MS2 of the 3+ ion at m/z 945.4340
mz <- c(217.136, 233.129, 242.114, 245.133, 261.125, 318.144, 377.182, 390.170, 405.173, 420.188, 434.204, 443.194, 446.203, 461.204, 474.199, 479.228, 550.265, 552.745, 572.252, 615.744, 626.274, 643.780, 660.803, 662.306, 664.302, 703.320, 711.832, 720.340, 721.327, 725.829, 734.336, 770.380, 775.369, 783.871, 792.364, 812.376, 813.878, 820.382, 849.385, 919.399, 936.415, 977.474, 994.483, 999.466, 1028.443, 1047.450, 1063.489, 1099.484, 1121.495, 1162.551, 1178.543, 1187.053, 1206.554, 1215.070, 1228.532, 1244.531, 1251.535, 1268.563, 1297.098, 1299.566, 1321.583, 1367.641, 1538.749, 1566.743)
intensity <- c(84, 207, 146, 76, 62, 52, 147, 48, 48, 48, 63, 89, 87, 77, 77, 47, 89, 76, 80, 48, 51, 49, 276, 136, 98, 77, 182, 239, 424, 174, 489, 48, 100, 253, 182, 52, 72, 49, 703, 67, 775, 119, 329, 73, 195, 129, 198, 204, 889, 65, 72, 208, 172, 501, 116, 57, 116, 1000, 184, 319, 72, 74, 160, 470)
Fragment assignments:
550.265  y4
664.302  y5 +N
721.327  y6 +G
792.364  y7 +A
849.385  y8 +G
936.415  y9 +S
1121.495  y11 +GQ
1268.563  y12 +F
1367.641  y13 +V
1187.053  y21++
1297.098  y23++ +YG
242.114  b3 +SGP
405.173  b4 +Y
994.483  b9
1206.554  b11 +PD
660.803  b12++ +N
734.336  b13++ +F
1566.743  b14 +V
783.871  b14++
919.399  y9-NH3
1047.450  y10-NH3
552.745  y11-NH3++
1251.535  y12-NH3
626.274  y12-NH3++
1063.489  y19-H2O++
1178.543  y21-NH3++
572.252  b6-H2O
725.829  b13-NH3++
377.182  a4
1538.749  a14
233.129  int(PY-CO)
261.125  int(PY)
318.144  int(GPY)
420.188  int(FGQS)
434.204  int(GQTF)
446.203  int(PYGQ)
474.199  int(PDNF)
720.340  int(PDNFVF)
Shortlist:
  SGPYGQTFRPDNFVFGQSGAGNNW[Dioxidation]AK (85%)
PTMs: dioxidation on W24 | Calculated monoisotopic mass: 2833.2845 Da | Precursor error: -1.5 ppm | Intensity explained: 75% | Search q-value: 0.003 | Measured neutral mass: 2833.280 Da | Residues whose order the peaks leave open: S1-P3, Q6-R9, P10-D11, G16-Q17, N23-K26

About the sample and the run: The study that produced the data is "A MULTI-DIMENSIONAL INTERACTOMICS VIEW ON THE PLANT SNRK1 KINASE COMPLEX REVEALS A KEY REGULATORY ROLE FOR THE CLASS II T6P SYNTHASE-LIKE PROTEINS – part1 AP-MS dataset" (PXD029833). Source species: Arabidopsis thaliana. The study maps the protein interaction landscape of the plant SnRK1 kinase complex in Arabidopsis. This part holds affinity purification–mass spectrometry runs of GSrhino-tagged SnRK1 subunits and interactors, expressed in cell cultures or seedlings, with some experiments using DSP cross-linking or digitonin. Cleavage enzyme: trypsin.